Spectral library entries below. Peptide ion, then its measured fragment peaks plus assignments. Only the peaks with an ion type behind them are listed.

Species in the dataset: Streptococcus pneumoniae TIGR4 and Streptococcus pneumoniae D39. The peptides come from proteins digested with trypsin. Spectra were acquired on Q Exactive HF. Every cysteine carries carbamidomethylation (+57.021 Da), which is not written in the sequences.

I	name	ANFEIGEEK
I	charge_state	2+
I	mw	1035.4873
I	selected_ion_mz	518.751
mass/charge	abundance	annotation
86.097	520	immonium L/I
120.081	690	immonium F
129.103	262	y(1)-H2O
169.059	525	b(2)-NH3
186.087	911	b(2)
258.145	554	y(2)-H2O
276.156	463	y(2)
387.184	311	y(3)-H2O
575.305	999	y(5)
704.351	364	y(6)
Assignment confidence: high

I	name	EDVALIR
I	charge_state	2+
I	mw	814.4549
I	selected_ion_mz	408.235
mass/charge	abundance	annotation
72.081	999	immonium V
84.045	178	immonium E-H2O
86.097	414	immonium L/I
175.119	698	y(1)
245.077	211	b(2)
288.200	336	y(2)
401.289	304	y(3)
472.320	422	y(4)
Assignment confidence: high